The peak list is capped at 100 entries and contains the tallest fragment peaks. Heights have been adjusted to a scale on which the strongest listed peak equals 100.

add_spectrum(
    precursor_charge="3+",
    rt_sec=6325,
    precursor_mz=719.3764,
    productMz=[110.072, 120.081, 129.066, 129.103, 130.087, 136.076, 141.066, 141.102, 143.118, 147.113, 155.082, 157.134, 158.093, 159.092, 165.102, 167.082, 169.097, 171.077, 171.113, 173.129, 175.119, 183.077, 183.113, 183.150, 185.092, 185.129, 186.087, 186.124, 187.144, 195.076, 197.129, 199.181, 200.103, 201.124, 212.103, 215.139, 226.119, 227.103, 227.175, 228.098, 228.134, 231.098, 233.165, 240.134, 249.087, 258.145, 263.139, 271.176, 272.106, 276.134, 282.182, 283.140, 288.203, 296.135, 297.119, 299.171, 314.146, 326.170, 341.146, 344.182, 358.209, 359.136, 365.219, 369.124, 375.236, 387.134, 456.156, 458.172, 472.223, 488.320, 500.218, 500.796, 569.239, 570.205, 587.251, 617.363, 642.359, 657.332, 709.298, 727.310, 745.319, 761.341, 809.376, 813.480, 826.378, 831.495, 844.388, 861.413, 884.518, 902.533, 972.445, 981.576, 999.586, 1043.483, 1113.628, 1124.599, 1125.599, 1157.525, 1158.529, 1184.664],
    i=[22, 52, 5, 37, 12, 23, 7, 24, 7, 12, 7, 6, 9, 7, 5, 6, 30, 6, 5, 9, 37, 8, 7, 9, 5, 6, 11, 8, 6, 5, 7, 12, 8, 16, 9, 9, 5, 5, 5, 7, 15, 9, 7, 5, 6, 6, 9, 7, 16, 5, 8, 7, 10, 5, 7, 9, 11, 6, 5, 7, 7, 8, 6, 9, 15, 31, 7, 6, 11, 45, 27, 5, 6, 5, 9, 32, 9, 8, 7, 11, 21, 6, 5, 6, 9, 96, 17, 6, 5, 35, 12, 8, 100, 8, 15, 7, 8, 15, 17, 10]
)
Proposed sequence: C(pyrocam)KDISSAVQANPALTELSLR
Estimated probability: 75%
Other contenders: something unlisted, 25%
Neutral mass: 2155.107 Da
Assigned peaks: PA-CO internal (141.10), AV-CO internal (143.12), AL-CO internal (157.13), y1-NH3 (158.09), PA internal (169.10), AV internal (171.11), IS-CO internal (173.13), y1 (175.12), IS-H2O internal (183.11), AL internal (185.13), AN internal (186.09), LT-CO internal (187.14), LT-H2O internal (197.13), QA internal (200.10), IS internal (201.12), NP internal (212.10), LT internal (215.14), VQ internal (228.13), TE internal (231.10), SAV-H2O internal (240.13), SAV internal (258.15), y2-NH3 (271.18), b2 (272.11), PAL internal (282.18), ANP internal (283.14), y2 (288.20), AVQ internal (299.17), QAN internal (314.15), LTE-H2O internal (326.17), LTE internal (344.18), y3-NH3 (358.21), a3 (359.14), b3-H2O (369.12), y3 (375.24), b3 (387.13), a4 (472.22), y4 (488.32), b4 (500.22), b5-H2O (569.24), b5 (587.25), y5 (617.36), b7-H2O (727.31), b7 (745.32), y7-H2O (813.48), b8-H2O (826.38), y7 (831.50), b8 (844.39), y8-H2O (884.52), y8 (902.53), b9 (972.45), y9-H2O (981.58), y9 (999.59), b10 (1043.48), y10 (1113.63), b11 (1157.53), b11 13C (1158.53), y11 (1184.66)

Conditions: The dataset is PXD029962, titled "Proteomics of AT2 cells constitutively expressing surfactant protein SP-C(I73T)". The origin of the sample is Mus musculus. Proteomic comparison of isolated lung alveolar type 2 cells from postnatal day 21 mice. Mice carry the surfactant protein C I73T knock-in mutation, with or without AT2-specific Emc3 deletion, and are compared with controls. The aim is to see how Emc3 loss changes the proteome altered by the mutation. The sample: strain: C57BL/6J; material: isolated lung alveolar type 2 cells; genotype: wild type (WT/CreERT). The digest was prepared with trypsin. MS instrument: Q Exactive HF | fragmentation: HCD.